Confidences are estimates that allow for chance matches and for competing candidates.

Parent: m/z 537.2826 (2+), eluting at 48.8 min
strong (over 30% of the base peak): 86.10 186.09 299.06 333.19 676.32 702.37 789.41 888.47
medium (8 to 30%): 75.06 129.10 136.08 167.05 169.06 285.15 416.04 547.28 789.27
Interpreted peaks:
  333.19 y3
  547.28 y5
  676.32 y6
  789.41 y7
  888.47 y8
  186.09 b2
  285.15 b3
  169.06 b2-NH3
  86.10 immonium L/I
Rank 1: GQVLEVDGTR - 99%
Formula: C44H76N14O17
Precursor error: -0.6 ppm
Cleavages seen: 5 of 9
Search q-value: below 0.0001
Protein match: Vacuolar proton pump subunit B (CHLRE_02g076350v5, A8IA45)
Organism: Chlamydomonas reinhardtii
Precursor neutral mass: 1072.551 Da

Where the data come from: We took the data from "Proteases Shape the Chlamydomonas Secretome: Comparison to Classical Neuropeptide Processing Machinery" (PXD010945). The sample was obtained from Chlamydomonas reinhardtii. The sample: material: soluble secretome of mating gametes; extract: SDS-PAGE gel slice, tryptic digest. Cleavage enzyme: trypsin. What were the spectra measured on? Orbitrap Fusion.